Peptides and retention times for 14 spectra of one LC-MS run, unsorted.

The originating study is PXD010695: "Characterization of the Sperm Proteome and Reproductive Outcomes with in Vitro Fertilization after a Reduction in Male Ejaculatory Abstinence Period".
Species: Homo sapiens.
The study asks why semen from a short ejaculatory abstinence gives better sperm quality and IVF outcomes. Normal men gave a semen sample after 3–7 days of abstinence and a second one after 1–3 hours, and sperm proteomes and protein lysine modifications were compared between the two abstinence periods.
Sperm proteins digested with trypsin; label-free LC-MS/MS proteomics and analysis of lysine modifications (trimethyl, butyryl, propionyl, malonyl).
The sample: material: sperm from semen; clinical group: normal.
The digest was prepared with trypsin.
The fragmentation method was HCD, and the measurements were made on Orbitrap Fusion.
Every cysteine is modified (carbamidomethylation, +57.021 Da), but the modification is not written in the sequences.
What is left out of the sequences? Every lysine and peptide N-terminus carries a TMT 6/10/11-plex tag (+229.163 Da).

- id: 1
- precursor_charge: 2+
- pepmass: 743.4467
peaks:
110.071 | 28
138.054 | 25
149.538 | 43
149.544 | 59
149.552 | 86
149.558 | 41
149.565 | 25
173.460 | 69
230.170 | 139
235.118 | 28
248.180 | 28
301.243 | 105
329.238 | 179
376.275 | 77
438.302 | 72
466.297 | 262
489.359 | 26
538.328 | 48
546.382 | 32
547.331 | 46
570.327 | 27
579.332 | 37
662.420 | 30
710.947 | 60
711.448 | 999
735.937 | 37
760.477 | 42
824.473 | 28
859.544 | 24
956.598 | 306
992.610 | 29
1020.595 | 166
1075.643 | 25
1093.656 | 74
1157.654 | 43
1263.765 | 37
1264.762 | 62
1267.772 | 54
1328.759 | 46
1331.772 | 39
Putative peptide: VHPVSTM(ox)IK
Chance of being right: 99%
Interpreted peaks: 110.071 imm(H); 230.170 intact tag; 301.243 a1; 329.238 b1; 376.275 y1; 438.302 a2; 466.297 b2; 489.359 y2; 547.331 y8-64(2+); 570.327 y8-18(2+); 579.332 y8(2+); 662.420 b4; 711.448 precursor-64(2+); 760.477 y5-64; 824.473 y5; 859.544 y6-64; 956.598 y7-64; 1020.595 y7; 1093.656 y8-64; 1157.654 y8
RT (min): 15.9

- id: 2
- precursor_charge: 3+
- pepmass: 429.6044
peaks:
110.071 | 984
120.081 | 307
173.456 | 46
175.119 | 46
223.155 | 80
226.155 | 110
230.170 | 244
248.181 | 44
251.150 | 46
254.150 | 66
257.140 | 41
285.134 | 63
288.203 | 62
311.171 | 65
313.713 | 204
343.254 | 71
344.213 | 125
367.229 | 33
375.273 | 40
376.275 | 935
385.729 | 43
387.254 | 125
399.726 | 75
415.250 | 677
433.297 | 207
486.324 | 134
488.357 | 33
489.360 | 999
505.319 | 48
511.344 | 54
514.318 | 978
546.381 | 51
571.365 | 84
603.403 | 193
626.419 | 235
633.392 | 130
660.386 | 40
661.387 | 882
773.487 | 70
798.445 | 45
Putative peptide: NAVFHIK
Chance of being right: 99%
Interpreted peaks: 110.071 imm(H); 120.081 imm(F); 223.155 int. HI-28; 230.170 intact tag; 251.150 int. HI; 257.140 int. FH-28; 285.134 int. FH; 313.713 y3(2+); 344.213 b1; 376.275 y1; 399.726 b5(2+); 415.250 b2; 486.324 a3; 489.360 y2; 514.318 b3; 626.419 y3; 633.392 a4; 661.387 b4; 773.487 y4; 798.445 b5
RT (min): 20.4

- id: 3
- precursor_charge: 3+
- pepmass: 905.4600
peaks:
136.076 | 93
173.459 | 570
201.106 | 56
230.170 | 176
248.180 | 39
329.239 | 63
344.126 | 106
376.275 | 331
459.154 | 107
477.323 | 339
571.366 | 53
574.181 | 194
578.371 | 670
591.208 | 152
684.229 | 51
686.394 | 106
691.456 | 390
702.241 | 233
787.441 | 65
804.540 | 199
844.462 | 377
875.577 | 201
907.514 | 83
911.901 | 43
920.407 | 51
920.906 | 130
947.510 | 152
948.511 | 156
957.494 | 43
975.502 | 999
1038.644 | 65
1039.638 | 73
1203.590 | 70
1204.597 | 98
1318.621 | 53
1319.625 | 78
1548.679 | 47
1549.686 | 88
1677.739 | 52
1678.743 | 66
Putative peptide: VLEDTGMPMDDDQYALLTTK
Chance of being right: 99%
Interpreted peaks: 136.076 imm(Y); 230.170 intact tag; 329.239 b1; 344.126 int. PMD; 376.275 y1; 459.154 int. PMDD; 477.323 y2; 571.366 b3; 574.181 int. PMDDD; 578.371 y3; 686.394 b4; 691.456 y4; 702.241 int. PMDDDQ; 787.441 b5; 804.540 y5; 844.462 b6; 875.577 y6; 947.510 a7; 948.511 a7+i; 957.494 b7-18; 975.502 b7; 1038.644 y7; 1203.590 b9; 1204.597 b9+i; 1318.621 b10; 1319.625 b10+i; 1548.679 b12
RT (min): 32.6

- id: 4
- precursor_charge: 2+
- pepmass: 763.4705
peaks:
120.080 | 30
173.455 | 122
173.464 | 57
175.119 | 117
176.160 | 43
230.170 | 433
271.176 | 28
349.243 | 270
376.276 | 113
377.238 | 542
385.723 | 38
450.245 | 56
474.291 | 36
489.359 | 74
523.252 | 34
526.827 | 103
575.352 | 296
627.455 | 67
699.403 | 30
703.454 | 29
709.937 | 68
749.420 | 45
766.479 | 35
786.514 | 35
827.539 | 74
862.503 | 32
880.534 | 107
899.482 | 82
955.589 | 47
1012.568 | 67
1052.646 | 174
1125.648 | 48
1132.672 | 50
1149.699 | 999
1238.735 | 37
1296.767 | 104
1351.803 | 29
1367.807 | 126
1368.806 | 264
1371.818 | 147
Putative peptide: FPPQAELLLLR
Chance of being right: 99%
Interpreted peaks: 120.080 imm(F); 175.119 y1; 230.170 intact tag; 271.176 y2-17; 349.243 a1; 377.238 b1; 474.291 b2; 523.252 int. PPQAE; 526.827 y9(2+); 575.352 y10(2+); 627.455 y5; 699.403 b4; 827.539 y7; 899.482 b6; 955.589 y8; 1012.568 b7; 1052.646 y9; 1125.648 b8; 1132.672 y10-17; 1149.699 y10; 1238.735 b9
RT (min): 34.2

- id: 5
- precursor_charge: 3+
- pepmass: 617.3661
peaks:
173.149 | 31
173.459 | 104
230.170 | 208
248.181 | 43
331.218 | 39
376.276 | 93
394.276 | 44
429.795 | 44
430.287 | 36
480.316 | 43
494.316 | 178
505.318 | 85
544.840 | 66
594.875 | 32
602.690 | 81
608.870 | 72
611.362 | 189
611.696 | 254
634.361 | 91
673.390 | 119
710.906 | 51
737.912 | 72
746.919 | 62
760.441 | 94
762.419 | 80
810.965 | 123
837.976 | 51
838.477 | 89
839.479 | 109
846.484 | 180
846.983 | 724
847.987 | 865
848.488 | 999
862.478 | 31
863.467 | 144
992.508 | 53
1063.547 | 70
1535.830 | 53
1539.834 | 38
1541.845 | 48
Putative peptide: TVKAETQEEK
Chance of being right: 99%
Interpreted peaks: 230.170 intact tag; 331.218 b1; 376.276 y1; 394.276 b3(2+); 429.795 b4(2+); 430.287 b2; 494.316 b5(2+); 505.318 y2; 544.840 b6(2+); 608.870 b7(2+); 611.362 precursor-18(3+); 611.696 precursor-17(3+); 634.361 y3; 673.390 b8(2+); 710.906 y8(2+); 737.912 b9(2+); 760.441 y9(2+); 762.419 y4; 863.467 y5; 992.508 y6; 1063.547 y7
RT (min): 13.6

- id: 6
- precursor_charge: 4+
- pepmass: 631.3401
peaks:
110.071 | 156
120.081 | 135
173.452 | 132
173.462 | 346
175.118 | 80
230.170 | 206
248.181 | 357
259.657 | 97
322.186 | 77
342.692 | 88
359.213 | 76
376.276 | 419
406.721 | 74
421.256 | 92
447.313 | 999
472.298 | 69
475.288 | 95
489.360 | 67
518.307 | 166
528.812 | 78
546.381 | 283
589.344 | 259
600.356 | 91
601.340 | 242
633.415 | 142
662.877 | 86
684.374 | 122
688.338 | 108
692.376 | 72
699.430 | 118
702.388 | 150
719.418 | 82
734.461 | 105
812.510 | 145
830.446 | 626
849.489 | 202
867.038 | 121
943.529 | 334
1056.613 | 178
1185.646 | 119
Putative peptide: ELETQLLEQCTVDTSVAK
Chance of being right: 99%
Interpreted peaks: 230.170 intact tag; 359.213 b1; 376.276 y1; 447.313 y2; 472.298 b2; 546.381 y3; 601.340 b3; 633.415 y4; 684.374 b4-18; 702.388 b4; 734.461 y5; 830.446 b5; 849.489 y6; 943.529 b6; 1056.613 b7; 1185.646 b8
RT (min): 29.2

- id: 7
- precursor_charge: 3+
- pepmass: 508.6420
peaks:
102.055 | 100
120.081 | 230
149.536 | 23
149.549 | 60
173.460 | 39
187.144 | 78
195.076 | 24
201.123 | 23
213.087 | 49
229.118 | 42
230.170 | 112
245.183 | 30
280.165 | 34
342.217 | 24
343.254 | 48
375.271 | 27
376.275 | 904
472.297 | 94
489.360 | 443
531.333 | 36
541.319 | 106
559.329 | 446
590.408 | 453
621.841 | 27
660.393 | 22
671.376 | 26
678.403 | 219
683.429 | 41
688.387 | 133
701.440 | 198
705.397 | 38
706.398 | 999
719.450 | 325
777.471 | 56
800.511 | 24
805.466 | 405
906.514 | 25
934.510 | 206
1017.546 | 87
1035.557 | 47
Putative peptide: IESFVETLK
Chance of being right: 99%
Interpreted peaks: 102.055 imm(E); 120.081 imm(F); 201.123 int. VE-28; 229.118 int. VE; 230.170 intact tag; 245.183 y2(2+); 343.254 b1; 376.275 y1; 472.297 b2; 489.360 y2; 531.333 a3; 541.319 b3-18; 559.329 b3; 590.408 y3; 678.403 a4; 688.387 b4-18; 701.440 y4-18; 706.398 b4; 719.450 y4; 777.471 a5; 800.511 y5-18; 805.466 b5; 906.514 a6; 934.510 b6; 1017.546 b7-18; 1035.557 b7
RT (min): 32.8

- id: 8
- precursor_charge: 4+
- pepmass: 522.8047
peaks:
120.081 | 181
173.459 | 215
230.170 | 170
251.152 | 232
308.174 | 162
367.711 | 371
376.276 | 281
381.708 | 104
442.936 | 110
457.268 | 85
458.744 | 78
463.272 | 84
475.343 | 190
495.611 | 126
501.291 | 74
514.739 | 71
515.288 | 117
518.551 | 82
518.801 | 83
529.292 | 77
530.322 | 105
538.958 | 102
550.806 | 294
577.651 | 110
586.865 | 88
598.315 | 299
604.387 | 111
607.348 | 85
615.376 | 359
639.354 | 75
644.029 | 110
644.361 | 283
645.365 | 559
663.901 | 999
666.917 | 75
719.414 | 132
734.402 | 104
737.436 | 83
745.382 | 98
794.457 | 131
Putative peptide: RDNFPGLALRDEVK
Chance of being right: 99%
Interpreted peaks: 120.081 imm(F); 230.170 intact tag; 251.152 b2(2+); 308.174 b3(2+); 376.276 y1; 381.708 b4(2+); 442.936 y10(3+); 457.268 b10(3+); 458.744 b6(2+); 475.343 y2; 495.611 b11(3+); 515.288 b7(2+); 518.551 precursor-17(4+); 518.801 precursor-17(4+)+i; 530.322 y7(2+); 550.806 b8(2+); 586.865 y8(2+); 598.315 b3-17; 604.387 y3; 607.348 b9(2+); 615.376 y9(2+); 663.901 y10(2+); 719.414 y4; 734.402 b11-17(2+); 737.436 y11(2+); 745.382 b4-17; 794.457 y12(2+)
RT (min): 22.4

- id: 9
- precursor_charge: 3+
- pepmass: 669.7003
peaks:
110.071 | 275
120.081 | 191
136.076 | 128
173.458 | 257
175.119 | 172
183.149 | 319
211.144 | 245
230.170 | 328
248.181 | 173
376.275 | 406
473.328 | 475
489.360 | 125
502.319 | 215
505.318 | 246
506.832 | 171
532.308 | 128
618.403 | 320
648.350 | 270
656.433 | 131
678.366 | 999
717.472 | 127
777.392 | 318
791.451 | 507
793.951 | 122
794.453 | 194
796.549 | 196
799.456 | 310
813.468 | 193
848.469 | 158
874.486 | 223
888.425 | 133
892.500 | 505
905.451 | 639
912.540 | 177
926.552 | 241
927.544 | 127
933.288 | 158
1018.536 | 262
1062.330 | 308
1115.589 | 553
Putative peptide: YLGDLTPLQESCLIR
Chance of being right: 99%
Interpreted peaks: 136.076 imm(Y); 175.119 y1; 183.149 int. PL-28; 211.144 int. PL; 230.170 intact tag; 648.350 y5; 678.366 b4; 777.392 y6; 791.451 b5; 874.486 b6-18; 888.425 y7-17; 892.500 b6; 905.451 y7; 1018.536 y8; 1115.589 y9
RT (min): 32.0

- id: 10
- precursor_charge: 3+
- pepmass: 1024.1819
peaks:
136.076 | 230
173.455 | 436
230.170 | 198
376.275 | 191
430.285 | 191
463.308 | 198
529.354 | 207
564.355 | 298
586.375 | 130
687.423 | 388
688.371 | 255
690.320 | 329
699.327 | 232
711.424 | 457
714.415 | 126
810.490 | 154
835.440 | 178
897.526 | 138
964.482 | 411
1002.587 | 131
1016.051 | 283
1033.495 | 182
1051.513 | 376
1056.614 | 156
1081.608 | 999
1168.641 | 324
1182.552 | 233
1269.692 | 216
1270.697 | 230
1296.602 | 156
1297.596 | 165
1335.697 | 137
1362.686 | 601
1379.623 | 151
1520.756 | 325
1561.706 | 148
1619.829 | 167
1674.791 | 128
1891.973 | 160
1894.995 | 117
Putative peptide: TIEDFESMNTYLQTSPSSVFTSK
Chance of being right: 99%
Interpreted peaks: 136.076 imm(Y); 230.170 intact tag; 376.275 y1; 463.308 y2; 564.355 y3; 688.371 b4; 711.424 y4; 810.490 y5; 835.440 b5; 897.526 y6; 964.482 b6; 1033.495 b7-18; 1051.513 b7; 1081.608 y8; 1168.641 y9; 1182.552 b8; 1269.692 y10; 1270.697 y10+i; 1296.602 b9; 1297.596 b9+i; 1379.623 b10-18
RT (min): 33.9

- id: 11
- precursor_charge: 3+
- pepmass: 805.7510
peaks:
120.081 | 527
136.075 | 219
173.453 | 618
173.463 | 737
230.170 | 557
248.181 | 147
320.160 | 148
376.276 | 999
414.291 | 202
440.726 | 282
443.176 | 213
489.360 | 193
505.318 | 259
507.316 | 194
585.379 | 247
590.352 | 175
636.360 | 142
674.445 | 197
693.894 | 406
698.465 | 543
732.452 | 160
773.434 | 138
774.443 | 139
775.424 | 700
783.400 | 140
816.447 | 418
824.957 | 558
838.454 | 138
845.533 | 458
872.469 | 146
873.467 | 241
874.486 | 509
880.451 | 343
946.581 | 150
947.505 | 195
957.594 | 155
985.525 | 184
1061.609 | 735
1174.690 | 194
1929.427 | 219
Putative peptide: LLELFTDLSCNPEM(ox)MK
Chance of being right: 95%
Interpreted peaks: 120.081 imm(F); 230.170 intact tag; 376.276 y1; 440.726 y5(2+); 507.316 y2; 585.379 b3; 590.352 y3-64; 698.465 b4; 783.400 y4; 816.447 y5-64; 845.533 b5; 880.451 y5; 946.581 b6; 1061.609 b7; 1174.690 b8
RT (min): 37.1

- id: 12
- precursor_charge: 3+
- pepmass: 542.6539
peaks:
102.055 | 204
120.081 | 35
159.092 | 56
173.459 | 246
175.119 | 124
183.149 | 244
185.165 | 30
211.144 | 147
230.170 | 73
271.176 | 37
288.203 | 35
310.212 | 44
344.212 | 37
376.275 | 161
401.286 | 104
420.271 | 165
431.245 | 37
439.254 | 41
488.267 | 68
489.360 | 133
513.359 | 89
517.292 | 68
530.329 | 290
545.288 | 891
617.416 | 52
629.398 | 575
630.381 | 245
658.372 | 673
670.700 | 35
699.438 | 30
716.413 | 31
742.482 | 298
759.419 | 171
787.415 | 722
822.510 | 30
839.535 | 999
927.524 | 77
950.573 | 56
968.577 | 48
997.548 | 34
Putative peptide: NSGGLEPLVELLR
Chance of being right: 99%
Interpreted peaks: 102.055 imm(E); 175.119 y1; 183.149 int. PL-28; 211.144 int. PL; 230.170 intact tag; 271.176 y2-17; 288.203 y2; 310.212 int. PLV; 344.212 b1; 401.286 y3; 420.271 y7(2+); 431.245 b2; 439.254 int. EPLV; 488.267 b3; 517.292 a4; 530.329 y4; 545.288 b4; 629.398 y5; 630.381 a5; 658.372 b5; 742.482 y6; 759.419 a6; 787.415 b6; 822.510 y7-17; 839.535 y7; 950.573 y8-18; 968.577 y8; 997.548 b8
RT (min): 34.5

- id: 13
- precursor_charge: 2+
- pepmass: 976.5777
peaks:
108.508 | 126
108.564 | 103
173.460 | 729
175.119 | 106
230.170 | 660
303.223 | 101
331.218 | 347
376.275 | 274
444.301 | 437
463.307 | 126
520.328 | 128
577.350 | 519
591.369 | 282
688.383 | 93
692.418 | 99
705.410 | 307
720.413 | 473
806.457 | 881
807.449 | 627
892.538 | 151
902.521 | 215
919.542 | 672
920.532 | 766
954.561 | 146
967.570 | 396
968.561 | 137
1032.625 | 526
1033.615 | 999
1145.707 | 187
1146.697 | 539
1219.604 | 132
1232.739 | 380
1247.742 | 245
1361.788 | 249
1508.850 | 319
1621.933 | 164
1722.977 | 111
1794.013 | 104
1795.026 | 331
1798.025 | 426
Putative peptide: TLFESLLLTQGGSK
Chance of being right: 99%
Interpreted peaks: 230.170 intact tag; 303.223 a1; 331.218 b1; 376.275 y1; 444.301 b2; 463.307 y2; 520.328 y3; 577.350 y4; 591.369 b3; 688.383 y5-17; 692.418 a4; 705.410 y5; 720.413 b4; 806.457 y6; 807.449 b5; 892.538 a6; 902.521 b6-18; 919.542 y7; 920.532 b6; 967.570 precursor-18(2+); 1032.625 y8; 1033.615 b7; 1145.707 y9; 1146.697 b8; 1232.739 y10; 1247.742 b9; 1361.788 y11; 1508.850 y12; 1621.933 y13
RT (min): 34.6

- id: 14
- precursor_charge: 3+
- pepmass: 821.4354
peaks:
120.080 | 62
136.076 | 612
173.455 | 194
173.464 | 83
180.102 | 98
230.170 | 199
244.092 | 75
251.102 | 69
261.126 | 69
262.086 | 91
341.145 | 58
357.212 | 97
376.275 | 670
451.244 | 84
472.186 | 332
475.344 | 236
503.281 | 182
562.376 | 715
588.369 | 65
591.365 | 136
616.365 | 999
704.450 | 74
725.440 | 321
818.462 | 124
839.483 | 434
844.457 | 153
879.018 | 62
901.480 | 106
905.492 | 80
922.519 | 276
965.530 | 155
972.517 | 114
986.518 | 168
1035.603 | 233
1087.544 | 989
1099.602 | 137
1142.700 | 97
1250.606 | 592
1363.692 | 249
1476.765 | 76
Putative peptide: SWLPMGADYIIM(ox)NYSVK
Chance of being right: 99%
Interpreted peaks: 136.076 imm(Y); 230.170 intact tag; 244.092 int. GAD; 251.102 int. YS; 261.126 int. IM(ox); 262.086 int. M(ox)N; 376.275 y1; 472.186 int. PMGAD; 475.344 y2; 503.281 b2; 562.376 y3; 588.369 a3; 616.365 b3; 725.440 y4; 839.483 y5; 844.457 b5; 901.480 b6; 922.519 y6-64; 972.517 b7; 986.518 y6; 1035.603 y7-64; 1087.544 b8; 1099.602 y7; 1250.606 b9; 1363.692 b10; 1476.765 b11
RT (min): 35.3